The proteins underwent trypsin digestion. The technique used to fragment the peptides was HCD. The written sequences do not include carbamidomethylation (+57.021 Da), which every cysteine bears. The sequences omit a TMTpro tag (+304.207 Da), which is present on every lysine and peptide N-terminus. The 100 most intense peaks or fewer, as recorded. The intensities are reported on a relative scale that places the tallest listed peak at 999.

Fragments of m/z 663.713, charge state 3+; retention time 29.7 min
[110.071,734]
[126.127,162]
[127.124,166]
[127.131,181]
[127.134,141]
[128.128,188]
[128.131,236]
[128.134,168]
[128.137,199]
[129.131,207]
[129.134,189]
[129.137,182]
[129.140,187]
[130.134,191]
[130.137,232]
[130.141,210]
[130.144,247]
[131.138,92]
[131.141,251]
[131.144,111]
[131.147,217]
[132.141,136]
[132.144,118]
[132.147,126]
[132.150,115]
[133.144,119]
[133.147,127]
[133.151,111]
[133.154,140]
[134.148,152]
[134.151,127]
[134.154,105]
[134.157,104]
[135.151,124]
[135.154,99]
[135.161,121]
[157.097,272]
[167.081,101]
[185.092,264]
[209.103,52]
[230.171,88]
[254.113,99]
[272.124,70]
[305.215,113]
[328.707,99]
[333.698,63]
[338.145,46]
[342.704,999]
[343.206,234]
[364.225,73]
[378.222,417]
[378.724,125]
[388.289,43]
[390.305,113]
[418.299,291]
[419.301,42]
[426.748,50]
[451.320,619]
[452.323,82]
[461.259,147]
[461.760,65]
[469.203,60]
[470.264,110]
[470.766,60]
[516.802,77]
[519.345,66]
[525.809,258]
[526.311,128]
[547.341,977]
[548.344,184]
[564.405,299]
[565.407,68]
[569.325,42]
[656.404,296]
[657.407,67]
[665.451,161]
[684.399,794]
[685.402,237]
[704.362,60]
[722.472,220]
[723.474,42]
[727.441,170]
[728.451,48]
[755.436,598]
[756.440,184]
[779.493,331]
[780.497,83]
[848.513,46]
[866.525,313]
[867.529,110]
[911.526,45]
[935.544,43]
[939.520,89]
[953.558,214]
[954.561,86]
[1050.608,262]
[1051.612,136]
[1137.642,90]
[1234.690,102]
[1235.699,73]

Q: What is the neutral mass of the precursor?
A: 1988.117 Da, found by subtracting 1.00728 from the m/z and multiplying the difference by 3.

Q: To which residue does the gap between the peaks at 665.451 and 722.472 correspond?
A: Taking the difference yields 57.021, in agreement with glycine (G), residue mass 57.021.

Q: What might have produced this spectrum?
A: IEHAPSPSSGGTLK (99%)

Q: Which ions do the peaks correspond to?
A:
110.071 imm H
126.127 reporter ion
127.124 reporter ion
127.131 reporter ion
127.134 reporter ion
128.128 reporter ion
128.131 reporter ion
128.134 reporter ion
128.137 reporter ion
129.131 reporter ion
129.134 reporter ion
129.137 reporter ion
129.140 reporter ion
130.134 reporter ion
130.137 reporter ion
130.141 reporter ion
130.144 reporter ion
131.138 reporter ion
131.141 reporter ion
131.144 reporter ion
131.147 reporter ion
132.141 reporter ion
132.144 reporter ion
132.147 reporter ion
132.150 reporter ion
133.144 reporter ion
133.147 reporter ion
133.151 reporter ion
133.154 reporter ion
134.148 reporter ion
134.151 reporter ion
134.154 reporter ion
134.157 reporter ion
135.151 reporter ion
135.154 reporter ion
135.161 reporter ion
157.097 int(PS-CO)
167.081 int(PS-H2O)
185.092 int(PS)
209.103 int(HA)
254.113 int(SPS-H2O)
272.124 int(SPS)
305.215 intact tag
333.698 b3-H2O(2+)
338.145 int(EHA)
342.704 b3(2+)
343.206 b3(2+) M+1
378.222 b4(2+)
378.724 b4(2+) M+1
390.305 a1
418.299 b1
419.301 b1 M+1
426.748 b5(2+)
451.320 y1
452.323 y1 M+1
461.259 b6-H2O(2+)
461.760 b6-H2O(2+) M+1
470.264 b6(2+)
470.766 b6(2+) M+1
516.802 y8-H2O(2+)
519.345 a2
525.809 y8(2+)
526.311 y8(2+) M+1
547.341 b2
548.344 b2 M+1
564.405 y2
565.407 y2 M+1
569.325 y9(2+)
656.404 a3
657.407 a3 M+1
665.451 y3
684.399 b3
685.402 b3 M+1
704.362 b12-H2O(2+)
722.472 y4
723.474 y4 M+1
727.441 a4
728.451 a4 M+1
755.436 b4
756.440 b4 M+1
779.493 y5
780.497 y5 M+1
848.513 y6-H2O
866.525 y6
867.529 y6 M+1
911.526 a6
935.544 y7-H2O
939.520 b6
953.558 y7
954.561 y7 M+1
1050.608 y8
1051.612 y8 M+1
1137.642 y9
1234.690 y10
1235.699 y10 M+1

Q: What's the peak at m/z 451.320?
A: m/z: 451.320 | Ion: y1 | Description: the last residue (K), charge 1+